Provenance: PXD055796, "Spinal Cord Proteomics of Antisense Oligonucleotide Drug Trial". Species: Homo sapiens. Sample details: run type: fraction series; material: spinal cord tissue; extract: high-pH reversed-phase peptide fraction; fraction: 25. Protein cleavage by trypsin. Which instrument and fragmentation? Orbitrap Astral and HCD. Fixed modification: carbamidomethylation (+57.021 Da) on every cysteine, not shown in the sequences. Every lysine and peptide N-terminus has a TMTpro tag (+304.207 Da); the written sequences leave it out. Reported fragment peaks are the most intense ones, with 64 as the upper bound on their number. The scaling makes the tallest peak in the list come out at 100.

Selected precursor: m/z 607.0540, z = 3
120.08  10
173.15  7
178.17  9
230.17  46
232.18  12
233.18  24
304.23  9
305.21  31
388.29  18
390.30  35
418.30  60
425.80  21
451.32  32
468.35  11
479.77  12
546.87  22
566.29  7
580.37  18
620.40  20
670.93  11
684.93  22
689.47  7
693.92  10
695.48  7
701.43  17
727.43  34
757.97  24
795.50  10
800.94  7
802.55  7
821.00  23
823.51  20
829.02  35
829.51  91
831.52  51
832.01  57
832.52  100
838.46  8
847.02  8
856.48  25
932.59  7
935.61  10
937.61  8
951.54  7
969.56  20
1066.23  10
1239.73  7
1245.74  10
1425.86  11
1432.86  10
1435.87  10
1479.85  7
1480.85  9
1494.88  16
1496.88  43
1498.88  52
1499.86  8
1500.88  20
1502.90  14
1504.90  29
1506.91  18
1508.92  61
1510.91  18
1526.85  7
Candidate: IKLEFEK
Confidence: almost certain, 99%
Modifications: only the fixed ones; Calculated monoisotopic mass: 1818.1437 Da; Precursor error: -1.9 ppm; Cleavages seen: 6 of 6; Protein match: Adenylate cyclase type 2 (ADCY2, Q08462); Organism: Homo sapiens; Precursor neutral mass: 1818.140 Da
Matched peaks: 451.32 y1; 580.37 y2; 727.43 y3; 856.48 y4; 969.56 y5; 701.43 y6++; 418.30 b1; 425.80 b2++; 546.87 b4++; 620.40 b5++; 684.93 b6++; 838.46 y4-H2O; 951.54 y5-H2O; 390.30 a1; 120.08 immonium F; 305.21 whole tag